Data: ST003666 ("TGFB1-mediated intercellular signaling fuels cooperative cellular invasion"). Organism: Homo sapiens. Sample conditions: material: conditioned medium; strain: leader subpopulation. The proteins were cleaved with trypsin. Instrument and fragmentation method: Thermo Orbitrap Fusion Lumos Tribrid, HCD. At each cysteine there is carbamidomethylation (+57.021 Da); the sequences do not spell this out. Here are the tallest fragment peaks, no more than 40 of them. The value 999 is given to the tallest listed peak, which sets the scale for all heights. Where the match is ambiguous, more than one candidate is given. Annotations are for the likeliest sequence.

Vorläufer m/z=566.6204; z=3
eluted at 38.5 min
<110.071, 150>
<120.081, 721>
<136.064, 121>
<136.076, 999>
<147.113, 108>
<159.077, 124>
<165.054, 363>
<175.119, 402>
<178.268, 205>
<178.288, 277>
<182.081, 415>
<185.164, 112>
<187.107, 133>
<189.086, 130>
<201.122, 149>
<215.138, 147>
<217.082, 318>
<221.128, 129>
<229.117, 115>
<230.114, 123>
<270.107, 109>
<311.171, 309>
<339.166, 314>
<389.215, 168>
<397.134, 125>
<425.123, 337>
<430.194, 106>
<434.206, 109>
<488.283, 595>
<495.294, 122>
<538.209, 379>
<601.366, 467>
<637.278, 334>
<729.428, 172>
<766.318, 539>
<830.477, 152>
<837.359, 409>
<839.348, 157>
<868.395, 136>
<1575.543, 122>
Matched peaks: 136.076: imm. Y, 120.081: imm. F, 488.283: y4, 601.366: y5, 175.119: y1, 217.082: b2, 729.428: y6, 389.215: y3, 830.477: y7, 868.395: b7, 189.086: a2, 230.114: int(TQ), 430.194: b4
Hits:
#1 TDVNYQFTQIVVDR (99%)
Calculated monoisotopic mass: 1696.8420 Da; Bond coverage: 8 of 13; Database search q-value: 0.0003; From protein: Semaphorin-3A (SEMA3A, Q14563); Species: Homo sapiens